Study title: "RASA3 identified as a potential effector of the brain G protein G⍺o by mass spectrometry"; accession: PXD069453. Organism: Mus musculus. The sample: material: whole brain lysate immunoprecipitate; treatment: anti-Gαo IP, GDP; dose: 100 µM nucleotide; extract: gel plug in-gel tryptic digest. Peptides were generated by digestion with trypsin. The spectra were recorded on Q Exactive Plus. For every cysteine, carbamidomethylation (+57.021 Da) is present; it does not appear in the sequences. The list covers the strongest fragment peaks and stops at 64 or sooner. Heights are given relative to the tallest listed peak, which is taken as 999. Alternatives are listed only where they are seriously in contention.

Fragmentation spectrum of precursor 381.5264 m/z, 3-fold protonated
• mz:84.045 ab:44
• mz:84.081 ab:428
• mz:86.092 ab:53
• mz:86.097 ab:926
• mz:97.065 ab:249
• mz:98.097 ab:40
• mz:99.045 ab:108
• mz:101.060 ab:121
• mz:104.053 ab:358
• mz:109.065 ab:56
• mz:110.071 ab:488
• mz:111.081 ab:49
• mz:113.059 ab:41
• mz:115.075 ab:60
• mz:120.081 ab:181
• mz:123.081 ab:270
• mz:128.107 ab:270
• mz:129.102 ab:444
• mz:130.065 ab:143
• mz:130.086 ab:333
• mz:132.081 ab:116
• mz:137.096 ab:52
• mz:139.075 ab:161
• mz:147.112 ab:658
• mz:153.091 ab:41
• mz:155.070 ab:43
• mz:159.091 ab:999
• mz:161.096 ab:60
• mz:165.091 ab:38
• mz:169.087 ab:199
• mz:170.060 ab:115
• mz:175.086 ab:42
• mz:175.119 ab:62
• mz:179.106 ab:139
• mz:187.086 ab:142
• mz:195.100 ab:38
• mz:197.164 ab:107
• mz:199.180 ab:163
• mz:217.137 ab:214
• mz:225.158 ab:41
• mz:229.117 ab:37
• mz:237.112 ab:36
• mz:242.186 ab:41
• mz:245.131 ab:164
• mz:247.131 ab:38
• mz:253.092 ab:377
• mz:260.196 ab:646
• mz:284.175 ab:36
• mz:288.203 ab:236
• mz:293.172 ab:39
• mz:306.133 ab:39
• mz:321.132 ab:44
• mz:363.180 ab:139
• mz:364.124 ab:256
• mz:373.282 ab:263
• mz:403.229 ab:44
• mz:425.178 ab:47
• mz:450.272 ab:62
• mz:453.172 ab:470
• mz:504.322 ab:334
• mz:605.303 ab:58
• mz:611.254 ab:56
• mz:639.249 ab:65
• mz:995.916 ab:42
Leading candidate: HDEAWMILK (confidence 99%)
Modified residues: none
Monoisotopic mass: 1141.5590 Da
Precursor error: -1.4 ppm
Intensity explained: 65%
Backbone bonds with an ion: 6 of 8
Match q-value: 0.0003
Measured neutral mass: 1141.557 Da
Residues the ladder does not order: H1-D2, E3-A4
Annotation: immonium E-H2O = 84.045, immonium K-NH3 = 84.081, immonium L/I = 86.097, immonium M = 104.053, immonium H = 110.071, y1-H2O = 129.102, y1-NH3 = 130.086, y1 = 147.112, immonium W = 159.091, int(MI-CO) = 217.137, y2-H2O = 242.186, int(MI) = 245.131, b2 = 253.092, y2 = 260.196, b3-H2O = 364.124, y3 = 373.282, a4 = 425.178, b4 = 453.172, y4 = 504.322, a5 = 611.254, b5 = 639.249